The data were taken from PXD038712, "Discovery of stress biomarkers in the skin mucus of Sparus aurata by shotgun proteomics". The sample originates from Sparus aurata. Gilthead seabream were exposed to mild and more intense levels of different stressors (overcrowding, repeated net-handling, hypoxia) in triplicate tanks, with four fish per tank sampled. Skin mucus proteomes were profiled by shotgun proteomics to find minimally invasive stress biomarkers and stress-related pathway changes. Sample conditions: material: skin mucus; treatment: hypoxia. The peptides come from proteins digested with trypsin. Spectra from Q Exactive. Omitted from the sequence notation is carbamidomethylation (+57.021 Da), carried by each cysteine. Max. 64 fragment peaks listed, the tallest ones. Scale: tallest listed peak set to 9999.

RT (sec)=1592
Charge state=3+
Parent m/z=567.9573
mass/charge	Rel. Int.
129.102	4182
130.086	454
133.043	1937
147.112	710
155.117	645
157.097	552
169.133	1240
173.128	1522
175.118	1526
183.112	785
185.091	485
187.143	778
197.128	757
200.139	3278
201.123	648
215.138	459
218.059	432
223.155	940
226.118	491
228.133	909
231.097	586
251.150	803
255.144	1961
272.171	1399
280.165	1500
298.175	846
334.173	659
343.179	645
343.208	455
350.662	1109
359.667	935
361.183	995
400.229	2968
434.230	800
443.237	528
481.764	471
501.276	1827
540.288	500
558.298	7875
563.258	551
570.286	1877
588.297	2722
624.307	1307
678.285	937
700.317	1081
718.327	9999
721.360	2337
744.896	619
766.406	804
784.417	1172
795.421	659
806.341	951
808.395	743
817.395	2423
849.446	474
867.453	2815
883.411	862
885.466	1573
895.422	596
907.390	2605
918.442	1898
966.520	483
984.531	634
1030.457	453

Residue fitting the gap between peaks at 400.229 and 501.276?
That is a gap of 101.047, so it matches threonine (T) (residue mass 101.048).

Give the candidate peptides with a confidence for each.
1) AKTEGTPVTVCGTGAPR | secure, 99%

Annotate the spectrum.
C(cam) immonium 133.043; internal-PV-CO 169.133; internal-VT-CO 173.128; y1 175.118; b2-NH3 183.112; internal-PV 197.128; b2 200.139; internal-VT 201.123; internal-CG 218.059; internal-GAP 226.118; internal-TE 231.097; y2-NH3 255.144; y2 272.171; internal-TPV-H2O 280.165; internal-TPV 298.175; b7-H2O²⁺ 334.173; b7²⁺ 343.179; y3 343.208; y7-H2O²⁺ 350.662; y7²⁺ 359.667; y4 400.229; b9-H2O²⁺ 434.230; b9²⁺ 443.237; y5 501.276; y6-H2O 540.288; y6 558.298; b6-H2O 570.286; b6 588.297; y7-H2O 700.317; y7 718.327; b8-H2O 766.406; b8 784.417; y8 817.395; b9-H2O 867.453; b9 885.466; y9 918.442; b10-H2O 966.520; b10 984.531

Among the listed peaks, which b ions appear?
b2, b6, b7, b8, b9 and b10.

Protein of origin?
GDP-L-fucose synthase (GFUS, A0A671VRG1), residues 251 to 267.